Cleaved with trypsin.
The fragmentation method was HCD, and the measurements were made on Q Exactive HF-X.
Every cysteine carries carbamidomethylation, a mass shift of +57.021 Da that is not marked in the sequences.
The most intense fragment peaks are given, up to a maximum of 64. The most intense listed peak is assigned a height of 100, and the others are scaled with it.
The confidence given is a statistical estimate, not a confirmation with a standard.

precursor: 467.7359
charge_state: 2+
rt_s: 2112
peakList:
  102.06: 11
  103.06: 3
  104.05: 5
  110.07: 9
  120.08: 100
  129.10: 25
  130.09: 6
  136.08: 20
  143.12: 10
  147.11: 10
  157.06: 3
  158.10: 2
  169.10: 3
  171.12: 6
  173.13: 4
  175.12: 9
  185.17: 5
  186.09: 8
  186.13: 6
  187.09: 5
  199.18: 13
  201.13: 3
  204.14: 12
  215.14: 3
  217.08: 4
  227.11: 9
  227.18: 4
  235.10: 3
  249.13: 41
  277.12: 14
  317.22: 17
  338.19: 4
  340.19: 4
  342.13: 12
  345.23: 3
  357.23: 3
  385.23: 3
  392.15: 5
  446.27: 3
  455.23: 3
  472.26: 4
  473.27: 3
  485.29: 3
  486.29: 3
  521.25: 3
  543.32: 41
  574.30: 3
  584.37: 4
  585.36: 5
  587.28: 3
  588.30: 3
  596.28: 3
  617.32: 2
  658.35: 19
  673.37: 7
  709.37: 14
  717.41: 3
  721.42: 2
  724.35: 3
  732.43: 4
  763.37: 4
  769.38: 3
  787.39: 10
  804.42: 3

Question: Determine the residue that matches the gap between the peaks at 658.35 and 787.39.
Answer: A difference of 129.04 is observed; it matches glutamate (E), residue mass 129.04.

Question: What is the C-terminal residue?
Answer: Lysine, K.

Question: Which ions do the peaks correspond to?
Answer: 120.08 imm(F), 543.32 y5, 249.13 a2, 129.10 y1-H2O, 658.35 y6, 317.22 y3, 277.12 b2, 342.13 int(EDP), 204.14 y2, 102.06 imm(E), 143.12 int(IG-CO), 147.11 y1, 787.39 y7, 227.11 int(PE), 186.13 y2-H2O, 130.09 y1-NH3, 171.12 int(IG), 392.15 b3, 340.19 int(PEI), 769.38 y7-H2O, 446.27 y4

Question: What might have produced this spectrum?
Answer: FEDPEIGK
Probability: 0.99

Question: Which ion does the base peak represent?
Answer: The signal at m/z 120.08 is annotated imm(F): the immonium ion of phenylalanine.